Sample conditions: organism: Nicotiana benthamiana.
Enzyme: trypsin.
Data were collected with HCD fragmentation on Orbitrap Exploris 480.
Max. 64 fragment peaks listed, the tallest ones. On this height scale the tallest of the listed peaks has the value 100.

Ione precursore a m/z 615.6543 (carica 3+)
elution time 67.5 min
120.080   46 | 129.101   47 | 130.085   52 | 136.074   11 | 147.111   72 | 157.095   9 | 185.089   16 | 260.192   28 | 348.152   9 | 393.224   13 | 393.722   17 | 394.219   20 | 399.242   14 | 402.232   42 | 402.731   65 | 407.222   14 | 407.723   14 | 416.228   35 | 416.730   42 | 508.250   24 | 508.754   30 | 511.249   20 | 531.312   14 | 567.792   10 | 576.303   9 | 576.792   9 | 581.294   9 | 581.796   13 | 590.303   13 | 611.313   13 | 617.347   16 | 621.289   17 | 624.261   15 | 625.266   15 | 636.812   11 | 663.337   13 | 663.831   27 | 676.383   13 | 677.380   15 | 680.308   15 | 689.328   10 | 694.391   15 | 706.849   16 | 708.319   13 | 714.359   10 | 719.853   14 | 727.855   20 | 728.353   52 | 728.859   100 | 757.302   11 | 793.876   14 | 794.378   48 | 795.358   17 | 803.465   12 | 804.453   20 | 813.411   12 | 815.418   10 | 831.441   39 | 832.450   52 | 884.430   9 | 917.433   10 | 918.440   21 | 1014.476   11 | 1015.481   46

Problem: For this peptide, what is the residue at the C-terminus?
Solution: K (lysine).

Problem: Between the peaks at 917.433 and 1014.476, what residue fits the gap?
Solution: The gap comes to 97.043. The residue that fits is proline (P), residue mass 97.053.

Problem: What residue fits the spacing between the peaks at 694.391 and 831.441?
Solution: The match is histidine (H): gap 137.050, residue mass 137.059.

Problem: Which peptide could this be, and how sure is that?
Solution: KRNPPTHPSYFEMIK
Certainty: 99%

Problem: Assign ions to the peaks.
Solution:
120.08	immonium F
129.10	y1-H2O
130.09	y1-NH3
136.07	immonium Y
147.11	y1
260.19	y2
348.15	internal-PSY
399.24	b3
407.22	b7-H2O 2+
407.72	b7-H2O 2+ 13C
416.23	b7 2+
624.26	internal-PSYFE
663.34	b11 2+
676.38	b6-H2O
694.39	b6
727.86	b12 2+
831.44	b7
917.43	y7
1014.48	y8

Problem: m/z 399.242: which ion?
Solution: The signal at m/z 399.242 is annotated b3: the first 3 residues (KRN), charge 1+.

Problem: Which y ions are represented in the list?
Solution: y1, y2, y7 and y8.

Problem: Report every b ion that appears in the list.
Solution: b3, b6, b7, b11 and b12.

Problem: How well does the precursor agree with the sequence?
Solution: The theoretical value, m/z 615.6541, yields a relative error of +0.4 ppm.